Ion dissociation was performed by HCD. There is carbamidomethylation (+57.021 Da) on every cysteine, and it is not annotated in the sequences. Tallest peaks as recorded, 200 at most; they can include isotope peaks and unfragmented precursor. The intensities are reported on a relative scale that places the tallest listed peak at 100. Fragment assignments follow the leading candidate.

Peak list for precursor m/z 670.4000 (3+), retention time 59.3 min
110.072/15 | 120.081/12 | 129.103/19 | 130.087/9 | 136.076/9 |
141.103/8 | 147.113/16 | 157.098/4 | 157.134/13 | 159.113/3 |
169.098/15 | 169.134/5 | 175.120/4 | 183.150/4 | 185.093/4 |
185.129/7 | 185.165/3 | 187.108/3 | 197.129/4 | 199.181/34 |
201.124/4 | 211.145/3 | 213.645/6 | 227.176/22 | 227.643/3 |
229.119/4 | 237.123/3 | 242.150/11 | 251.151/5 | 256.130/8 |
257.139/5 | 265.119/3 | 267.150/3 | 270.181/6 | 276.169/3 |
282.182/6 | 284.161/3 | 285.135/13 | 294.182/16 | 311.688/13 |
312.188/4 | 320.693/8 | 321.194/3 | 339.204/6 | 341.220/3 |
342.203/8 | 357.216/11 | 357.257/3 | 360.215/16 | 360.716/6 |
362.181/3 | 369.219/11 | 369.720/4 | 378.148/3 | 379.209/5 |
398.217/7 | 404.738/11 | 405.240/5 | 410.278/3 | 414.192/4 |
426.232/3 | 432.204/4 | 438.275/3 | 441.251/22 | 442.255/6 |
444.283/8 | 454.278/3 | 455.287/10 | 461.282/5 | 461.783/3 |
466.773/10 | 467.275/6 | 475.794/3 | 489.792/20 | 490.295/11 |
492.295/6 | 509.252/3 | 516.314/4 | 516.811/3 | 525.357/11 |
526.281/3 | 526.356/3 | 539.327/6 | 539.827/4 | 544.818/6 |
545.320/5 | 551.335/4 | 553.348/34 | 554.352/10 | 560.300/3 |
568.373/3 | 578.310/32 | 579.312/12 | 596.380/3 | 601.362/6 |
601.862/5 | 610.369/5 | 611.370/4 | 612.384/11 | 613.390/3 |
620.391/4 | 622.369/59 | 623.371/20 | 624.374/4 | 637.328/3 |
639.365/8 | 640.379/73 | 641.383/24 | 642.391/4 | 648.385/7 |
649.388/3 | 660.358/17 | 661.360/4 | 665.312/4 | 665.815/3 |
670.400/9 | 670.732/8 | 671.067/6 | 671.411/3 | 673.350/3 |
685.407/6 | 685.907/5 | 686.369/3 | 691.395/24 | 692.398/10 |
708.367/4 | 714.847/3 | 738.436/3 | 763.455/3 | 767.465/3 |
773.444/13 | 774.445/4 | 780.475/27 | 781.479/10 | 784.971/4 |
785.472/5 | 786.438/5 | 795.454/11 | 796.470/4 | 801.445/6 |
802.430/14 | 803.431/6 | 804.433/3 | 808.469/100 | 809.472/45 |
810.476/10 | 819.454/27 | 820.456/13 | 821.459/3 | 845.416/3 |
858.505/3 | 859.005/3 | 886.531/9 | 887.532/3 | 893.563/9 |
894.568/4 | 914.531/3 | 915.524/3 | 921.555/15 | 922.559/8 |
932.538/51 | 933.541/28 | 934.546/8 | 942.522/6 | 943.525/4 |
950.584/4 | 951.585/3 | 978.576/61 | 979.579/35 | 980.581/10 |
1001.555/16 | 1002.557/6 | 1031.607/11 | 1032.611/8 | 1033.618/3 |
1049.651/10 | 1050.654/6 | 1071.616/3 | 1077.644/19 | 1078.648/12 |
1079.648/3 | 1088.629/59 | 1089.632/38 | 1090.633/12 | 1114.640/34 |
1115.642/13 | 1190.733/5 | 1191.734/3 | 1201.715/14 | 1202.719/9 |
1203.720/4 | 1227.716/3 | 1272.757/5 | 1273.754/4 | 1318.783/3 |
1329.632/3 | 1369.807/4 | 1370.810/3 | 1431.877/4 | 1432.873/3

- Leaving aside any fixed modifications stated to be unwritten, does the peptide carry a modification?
  No, none.

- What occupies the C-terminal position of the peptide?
  Lysine (K).

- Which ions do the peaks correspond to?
  H immonium at 110.072; F immonium at 120.081; y1-H2O at 129.103; y1-NH3 at 130.087; internal PA-CO at 141.103; y1 at 147.113; internal GV at 157.098; internal AL-CO at 157.134; internal VS-CO at 159.113; internal PA at 169.098; internal PV-CO at 169.134; internal SP at 185.093; internal AL at 185.129; internal VS at 187.108; internal PV at 197.129; internal LS at 201.124; b4++ at 227.643; internal LQ at 242.150; internal LH at 251.151; internal SPA at 256.130; internal HF-CO at 257.139; internal LGV at 270.181; y2-H2O at 276.169; internal PAL at 282.182; internal SPV at 284.161; internal HF at 285.135; y2 at 294.182; b6-H2O++ at 311.688; b6-H2O++ 13C at 312.188; b6++ at 320.693; b6++ 13C at 321.194; internal PALG at 339.204; internal VLQ at 341.220; b7-H2O++ at 360.215; b7-H2O++ 13C at 360.716; b7++ at 369.219; b7++ 13C at 369.720; internal QLH at 379.209; internal LHF at 398.217; b8++ at 404.738; b8++ 13C at 405.240; internal HFF at 432.204; internal PALGV at 438.275; y3 at 441.251; y3 13C at 442.255; b4 at 454.278; b9++ at 461.282; b9++ 13C at 461.783; y7++ at 466.773; y7++ 13C at 467.275; b10++ at 489.792; b10++ 13C at 490.295; internal LQLH at 492.295; a5 at 525.357; internal QLHF at 526.281; a5 13C at 526.356; b11++ at 539.327; b11++ 13C at 539.827; y9++ at 544.818; y9++ 13C at 545.320; b5 at 553.348; b5 13C at 554.352; y4-H2O at 560.300; y4 at 578.310; y4 13C at 579.312; y10++ at 601.362; y10++ 13C at 601.862; a6 at 612.384; a6 13C at 613.390; b6-H2O at 622.369; b6-H2O 13C at 623.371; b6-H2O 13C2 at 624.374; b6 at 640.379; b6 13C at 641.383; b6 13C2 at 642.391; parent+++ at 670.400; parent+++ 13C at 670.732; parent+++ 13C2 at 671.067; y12++ at 685.407; y12++ 13C at 685.907; y5 at 691.395; y5 13C at 692.398; a8 at 780.475; a8 13C at 781.479; b15++ at 784.971; b15++ 13C at 785.472; y6-NH3 at 802.430; y6-NH3 13C at 803.431; y6-NH3 13C2 at 804.433; b8 at 808.469; b8 13C at 809.472; b8 13C2 at 810.476; y6 at 819.454; y6 13C at 820.456; y6 13C2 at 821.459; b16++ at 858.505; b16++ 13C at 859.005; a9 at 893.563; a9 13C at 894.568; b9 at 921.555; b9 13C at 922.559; y7 at 932.538; y7 13C at 933.541; y7 13C2 at 934.546; a10 at 950.584; a10 13C at 951.585; b10 at 978.576; b10 13C at 979.579; b10 13C2 at 980.581; y8 at 1031.607; y8 13C at 1032.611; y8 13C2 at 1033.618; a11 at 1049.651; a11 13C at 1050.654; b11 at 1077.644; b11 13C at 1078.648; b11 13C2 at 1079.648; y9 at 1088.629; y9 13C at 1089.632; y9 13C2 at 1090.633; b12 at 1190.733; b12 13C at 1191.734; y10 at 1201.715; y10 13C at 1202.719; y10 13C2 at 1203.720; y11 at 1272.757; y11 13C at 1273.754; b13 at 1318.783; y12 at 1369.807; y12 13C at 1370.810; b14 at 1431.877; b14 13C at 1432.873

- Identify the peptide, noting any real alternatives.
  #1 RLSPVSPALGVLQLHFFK (prob. 99%)